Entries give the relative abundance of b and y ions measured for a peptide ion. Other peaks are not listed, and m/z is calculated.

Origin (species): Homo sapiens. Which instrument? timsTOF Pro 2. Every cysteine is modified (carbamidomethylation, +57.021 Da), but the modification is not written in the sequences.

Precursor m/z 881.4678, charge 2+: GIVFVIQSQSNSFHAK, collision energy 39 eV
270.181	75	b3
355.209	100	y3
417.250	78	b4
516.318	79	b5
589.309	17	y5
629.402	17	b6
703.352	25	y6
757.461	40	b7
790.384	41	y7
844.493	71	b8
918.443	61	y8
1005.475	28	y9
1059.583	56	b10
1133.533	75	y10
1246.617	48	y11
1345.686	34	y12
1492.754	30	y13

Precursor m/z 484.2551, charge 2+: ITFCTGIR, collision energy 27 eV
215.139	48	b2
345.224	28	y3
446.272	49	y4
606.303	58	y5
753.371	100	y6
854.419	43	y7

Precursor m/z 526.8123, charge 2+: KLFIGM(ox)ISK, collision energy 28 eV
234.145	100	y2
551.286	77	y5
664.370	63	y6
811.438	74	y7
924.522	84	y8

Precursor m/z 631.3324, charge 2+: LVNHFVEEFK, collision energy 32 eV
294.181	77	y2
423.224	74	y3
464.262	87	b4
552.266	100	y4
611.330	50	b5
651.335	90	y5
798.403	77	y6
839.441	13	b7
935.462	55	y7
968.484	52	b8
1049.505	61	y8

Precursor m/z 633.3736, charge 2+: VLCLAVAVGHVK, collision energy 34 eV
373.190	74	b3
383.240	6	y3
440.262	62	y4
486.274	72	b4
539.330	72	y5
557.312	38	b5
610.367	76	y6
656.380	39	b6
709.436	100	y7
780.473	68	y8
893.557	75	y9
1020.566	47	b10
1053.587	43	y10
1119.634	43	b11
1166.671	6	y11

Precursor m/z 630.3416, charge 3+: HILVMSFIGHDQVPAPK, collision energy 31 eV
244.166	55	y2
251.150	44	b2
412.255	23	y4
446.238	24	y8^2
463.303	49	b4
474.749	56	y9^2
531.291	78	y10^2
568.308	59	b10^2
604.825	88	y11^2
625.821	79	b11^2
689.850	57	b12^2
713.861	86	y13^2
739.385	75	b13^2
754.409	70	y7
763.395	69	y14^2
819.937	100	y15^2
823.430	67	b15^2
876.479	62	y16^2
891.468	46	y8
948.490	49	y9
998.549	8	b9
1208.642	27	y11